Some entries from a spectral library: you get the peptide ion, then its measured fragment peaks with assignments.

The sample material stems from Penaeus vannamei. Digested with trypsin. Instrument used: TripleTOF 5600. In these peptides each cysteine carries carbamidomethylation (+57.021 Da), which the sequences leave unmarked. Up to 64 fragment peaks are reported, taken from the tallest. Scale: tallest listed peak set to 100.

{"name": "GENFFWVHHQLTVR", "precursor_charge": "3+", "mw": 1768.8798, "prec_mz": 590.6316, "productMz": [110.074,120.082,141.066,159.077,159.091,175.121,187.072,217.101,234.125,237.135,262.119,274.190,275.126,289.118,301.116,306.163,334.156,375.236,403.164,409.188,420.187,423.214,448.177,488.319,495.299,506.322,550.241,573.364,579.292,585.291,588.356,616.342,616.352,616.383,661.910,740.383,753.402,753.431,753.435,753.462,753.470,783.891,792.444,890.450,890.493,890.530,891.513,989.558,990.544,990.580,1157.619,1175.612,1175.635,1175.651,1176.687,1322.713,1469.777,1470.808,1566.832,1567.793,1583.806,1583.825,1752.870,1769.886], "int": [11,12,14,23,6,6,21,5,16,6,7,5,9,4,25,7,13,7,7,12,10,8,5,18,5,16,4,16,4,6,5,7,7,36,4,4,10,76,12,22,6,6,11,6,100,7,8,39,5,6,6,5,58,7,7,100,34,16,5,11,64,8,19,47], "ann": ["immonium H","immonium F","","a2","immonium W","y1","b2","","internal NF-CO","internal VH","internal NF","y2","internal HH","","b3","internal FW-CO","internal FW","y3","","internal NFF","a4","internal WVH","b4","y4","","","","","","","","","","y5","","","","","y6","","","y12-NH3++","","","y7","","","y8","","","y9-H2O","","","y9","","y10","y11","","","","","y12","","prec"]}
Match confidence: almost certain

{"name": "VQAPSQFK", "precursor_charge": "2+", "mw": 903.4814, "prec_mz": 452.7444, "productMz": [117.105,211.098,211.110,211.121,228.135,228.146,246.859,294.182,295.146,299.173,303.680,313.153,339.188,354.161,366.183,375.771,375.791,375.806,384.189,404.230,405.215,411.787,421.116,422.250,432.215,444.245,460.215,495.227,508.270,509.252,509.285,531.248,531.281,582.264,588.303,588.342,605.323,606.299,606.321,606.325,606.354,621.322,621.771,659.339,659.379,660.337,677.325,677.357,677.378,677.389,719.356,787.420,788.341,788.374,788.399,789.404,805.409,805.427,805.458,869.457,904.467,904.505,904.571,1237.610], "int": [9,3,11,5,48,9,4,4,7,19,3,6,3,3,3,3,7,4,7,5,5,4,4,2,4,3,6,3,3,3,6,3,3,3,6,3,4,16,9,65,7,4,3,3,4,5,15,100,37,20,3,9,3,7,6,7,8,4,3,4,15,18,4,4], "ann": ["","","b2-NH3","","b2","","","y2","","b3","","internal PSQ","y6++","","","","","","internal QAPS","y3-H2O","y3-NH3","","","","","","","","","","","","","","","","","","","y5","","","","","","y6-NH3","","y6","","","","y7-H2O","","","y7-NH3","","","y7","","","","","",""]}
Match confidence: highly likely